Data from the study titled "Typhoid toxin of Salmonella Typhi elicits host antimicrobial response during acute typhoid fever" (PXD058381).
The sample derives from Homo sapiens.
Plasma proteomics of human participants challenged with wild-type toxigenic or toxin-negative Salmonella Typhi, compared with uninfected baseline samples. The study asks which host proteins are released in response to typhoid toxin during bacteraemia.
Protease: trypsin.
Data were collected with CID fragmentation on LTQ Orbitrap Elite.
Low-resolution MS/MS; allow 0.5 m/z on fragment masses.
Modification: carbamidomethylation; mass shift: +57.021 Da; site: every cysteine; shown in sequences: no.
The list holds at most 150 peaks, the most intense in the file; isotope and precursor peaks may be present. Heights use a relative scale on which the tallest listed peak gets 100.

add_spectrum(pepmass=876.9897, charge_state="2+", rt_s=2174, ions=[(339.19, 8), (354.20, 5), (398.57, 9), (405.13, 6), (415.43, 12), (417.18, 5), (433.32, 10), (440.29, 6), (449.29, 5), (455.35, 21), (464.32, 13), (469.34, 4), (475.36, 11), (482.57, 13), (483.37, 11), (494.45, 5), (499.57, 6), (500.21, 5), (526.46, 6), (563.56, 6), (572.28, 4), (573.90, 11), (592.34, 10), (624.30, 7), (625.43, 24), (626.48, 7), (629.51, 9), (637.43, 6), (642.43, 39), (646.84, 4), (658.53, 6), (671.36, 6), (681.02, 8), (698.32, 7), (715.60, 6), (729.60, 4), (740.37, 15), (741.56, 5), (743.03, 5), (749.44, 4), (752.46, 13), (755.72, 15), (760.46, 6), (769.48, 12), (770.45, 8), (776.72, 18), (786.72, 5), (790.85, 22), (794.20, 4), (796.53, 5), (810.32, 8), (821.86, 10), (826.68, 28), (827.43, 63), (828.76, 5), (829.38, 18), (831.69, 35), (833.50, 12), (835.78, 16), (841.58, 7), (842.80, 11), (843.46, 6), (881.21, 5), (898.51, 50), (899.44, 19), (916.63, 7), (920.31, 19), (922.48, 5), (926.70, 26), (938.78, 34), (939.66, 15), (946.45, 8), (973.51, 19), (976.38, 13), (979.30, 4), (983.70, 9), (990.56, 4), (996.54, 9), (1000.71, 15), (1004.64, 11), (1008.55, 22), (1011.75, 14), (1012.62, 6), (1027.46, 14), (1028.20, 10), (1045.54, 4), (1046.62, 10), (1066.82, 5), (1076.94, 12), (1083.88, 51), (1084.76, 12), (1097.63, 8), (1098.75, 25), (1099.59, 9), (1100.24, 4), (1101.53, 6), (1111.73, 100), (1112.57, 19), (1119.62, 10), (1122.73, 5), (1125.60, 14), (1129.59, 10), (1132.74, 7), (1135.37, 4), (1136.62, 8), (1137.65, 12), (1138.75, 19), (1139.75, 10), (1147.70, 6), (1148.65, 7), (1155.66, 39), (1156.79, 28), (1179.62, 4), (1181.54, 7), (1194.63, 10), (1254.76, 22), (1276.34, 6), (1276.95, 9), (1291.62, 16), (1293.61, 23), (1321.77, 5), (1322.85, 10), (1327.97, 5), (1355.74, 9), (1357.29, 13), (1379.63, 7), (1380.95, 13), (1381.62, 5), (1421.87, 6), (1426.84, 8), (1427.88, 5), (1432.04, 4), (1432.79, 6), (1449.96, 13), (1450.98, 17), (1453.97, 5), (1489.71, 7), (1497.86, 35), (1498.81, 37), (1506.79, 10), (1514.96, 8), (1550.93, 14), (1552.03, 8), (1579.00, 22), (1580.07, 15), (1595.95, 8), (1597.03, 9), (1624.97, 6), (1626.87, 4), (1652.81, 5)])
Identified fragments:
* 1111.73 = b12
* 827.43 = y7
* 898.51 = y8
* 642.43 = y5
* 1155.66 = y11
* 1498.81 = y15 isotope
* 1497.86 = y15
* 1156.79 = y11 isotope
* 926.70 = b10
* 1098.75 = y10
* 625.43 = y5-NH3
* 1579.00 = b16
* 1254.76 = y12
* 1112.57 = b12 isotope
* 899.44 = y8 isotope
* 1580.07 = b16 isotope
* 1011.75 = y9
* 1550.93 = a16
* 1449.96 = b15
* 752.46 = y6-H2O
* 1137.65 = y11-H2O
* 1355.74 = y13
* 1099.59 = y10 isotope
* 983.70 = b11
* 770.45 = y6
* 1426.84 = y14
* 626.48 = y5-NH3 isotope
* 1012.62 = y9 isotope
* 1432.79 = b15-NH3
* 637.43 = b7-H2O
* 1421.87 = a15
* 1321.77 = b14
* 1427.88 = y14 isotope
* 749.44 = y15++
Possible sequences:
#1 VRAATVGSLAGQPLQER, secure
Molecular formula: C74H129N25O24
Theoretical neutral mass: 1751.9642 Da
Precursor error: +0.4 ppm
Share of listed intensity explained: 38%
Source protein: Apolipoprotein E (APOE, P02649)
Organism: Homo sapiens